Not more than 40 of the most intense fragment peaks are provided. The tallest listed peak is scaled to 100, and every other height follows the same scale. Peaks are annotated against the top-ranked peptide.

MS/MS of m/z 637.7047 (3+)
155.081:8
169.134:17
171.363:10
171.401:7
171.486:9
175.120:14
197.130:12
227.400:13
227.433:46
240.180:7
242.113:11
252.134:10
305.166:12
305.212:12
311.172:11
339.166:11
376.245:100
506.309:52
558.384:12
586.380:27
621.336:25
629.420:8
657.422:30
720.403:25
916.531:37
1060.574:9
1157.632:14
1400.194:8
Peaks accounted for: 175.120 is y1 +R; 506.309 is y4 +ALF; 621.336 is y5 +N[+0.9840]; 311.172 is y5²⁺; 720.403 is y6 +V; 916.531 is y8 +PV; 1060.574 is y10 +GS; 1157.632 is y11 +P; 376.245 is b1 +[+304.2054]-A; 586.380 is b3 +PL; 657.422 is b4 +A; 305.166 is y2-NH3; 558.384 is a3; 155.081 is internal-PG; 169.134 is internal-PV-CO; 197.130 is internal-PV; 242.113 is internal-PGS; 252.134 is internal-PPG; 339.166 is internal-PPGS; 305.212 is cleaved tag
Top candidate: [+304.2054]-APLAPPGSPVVN[+0.9840]ALFR
How sure: 99%
Alternatives: none close
Mods: an iTRAQ 8-plex tag on the N-terminus and deamidation on N12; Elemental formula: C82[13C]7H143N22[15N]O23; Calculated monoisotopic mass: 1910.0932 Da; Mass error: -0.5 ppm; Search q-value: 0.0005; Protein match: Inositol-3-phosphate synthase 1 (ISYNA1, A0A452FRH9); Location: 466-481; Taxon: Capra hircus; Precursor neutral mass: 1910.092 Da; Residues whose order the peaks leave open: P2-L3, G7-S8, P9-V10, A13-F15

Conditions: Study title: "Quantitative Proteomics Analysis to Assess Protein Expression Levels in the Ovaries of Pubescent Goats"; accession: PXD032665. The sample comes from Capra hircus. Peptides were produced with trypsin as the protease. Spectra were acquired on Q Exactive HF.